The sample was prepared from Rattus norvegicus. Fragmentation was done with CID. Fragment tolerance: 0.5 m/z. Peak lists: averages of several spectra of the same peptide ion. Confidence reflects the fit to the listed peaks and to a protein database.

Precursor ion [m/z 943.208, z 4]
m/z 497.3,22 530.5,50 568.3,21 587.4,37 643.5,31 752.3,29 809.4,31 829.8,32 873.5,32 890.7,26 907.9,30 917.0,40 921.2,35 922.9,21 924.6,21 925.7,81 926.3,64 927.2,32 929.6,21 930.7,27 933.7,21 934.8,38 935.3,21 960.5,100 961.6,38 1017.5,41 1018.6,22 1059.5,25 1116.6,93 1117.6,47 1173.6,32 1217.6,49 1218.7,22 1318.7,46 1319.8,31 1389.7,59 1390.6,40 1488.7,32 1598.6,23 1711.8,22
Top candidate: DDSLRTSFLPGLSVTSFPLPTSDLDM[Oxidation]EDDAKLDR
Chance of being right: 90%
Mods: oxidation on M26; Molecular formula: C162H257N41O60S; Theoretical neutral mass: 3768.8040 Da; Explained intensity: 29%; Residues whose order the peaks leave open: D1-R5, T6-S13, T15-P18, L19-T21, S22-D23, L24-R34
Fragment matches: 587.4 b5, 925.7 y16^2, 1017.5 b19^2 or b9-H2O, 1116.6 b21^2, 1217.6 b23^2, 1389.7 b13, 1390.6 b13 13C, 1488.7 b14